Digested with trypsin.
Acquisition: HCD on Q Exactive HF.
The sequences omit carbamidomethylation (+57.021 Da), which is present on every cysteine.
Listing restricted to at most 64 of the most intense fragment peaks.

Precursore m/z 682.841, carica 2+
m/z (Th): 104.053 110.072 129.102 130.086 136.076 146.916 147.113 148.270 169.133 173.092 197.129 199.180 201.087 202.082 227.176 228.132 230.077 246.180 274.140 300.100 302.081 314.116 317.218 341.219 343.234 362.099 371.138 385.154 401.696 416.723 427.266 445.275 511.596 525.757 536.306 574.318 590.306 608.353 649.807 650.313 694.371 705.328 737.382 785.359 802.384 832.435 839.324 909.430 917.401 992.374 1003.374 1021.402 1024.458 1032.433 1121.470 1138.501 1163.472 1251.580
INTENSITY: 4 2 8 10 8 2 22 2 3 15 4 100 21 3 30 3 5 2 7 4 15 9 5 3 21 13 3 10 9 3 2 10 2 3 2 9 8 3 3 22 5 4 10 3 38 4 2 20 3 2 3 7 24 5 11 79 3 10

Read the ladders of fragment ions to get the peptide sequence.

The neutral mass of the precursor (m/z 682.841, 2+) is 1363.667 Da.

y series, read from the C-terminus, starting from water plus a proton (19.018):
y1 147.113: +128.095 = K
y3 317.218: +170.105 = a gap that fits A + V, or G + L/I (order open)
y4 445.275: +128.057 = Q
y5 574.318: +129.043 = E
y6 737.382: +163.064 = Y
y8 909.430: +172.048 = a gap that fits D + G (order open)
y9 1024.458: +115.028 = D
y10 1138.501: +114.043 = N
y11 1251.580: +113.079 = L/I
Intact peptide (MH+) less the final y ion: 113.09 = L/I

b ladder, starting at 1.007 for a proton, read from the N-terminus:
b2 227.176: +226.169 = possibly L/I + L/I
b3 341.219: +114.043 = N

That gives LLND[172.048]YEQ[170.105]K; these steps do not settle the rest. L stands for leucine or isoleucine, which have the same mass.

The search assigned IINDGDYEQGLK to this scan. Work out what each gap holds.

The gap of 172.048 is GD, calculated 172.048.
The gap of 170.105 is GL, calculated 170.106.
Peptide mass: 1363.662 Da (calculated).

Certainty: 0.99
Peak annotations: y1-H2O 129.102, y1-NH3 130.086, Imm-Y 136.076, y1 147.113, a2 199.180, int ND-CO 202.082, b2 227.176, int IN 228.132, int ND 230.077, y3 317.218, b3 341.219, y4-H2O 427.266, y4 445.275, y5 574.318, y6 737.382, y8 909.430, y9 1024.458, y10-NH3 1121.470, y10 1138.501, y11 1251.580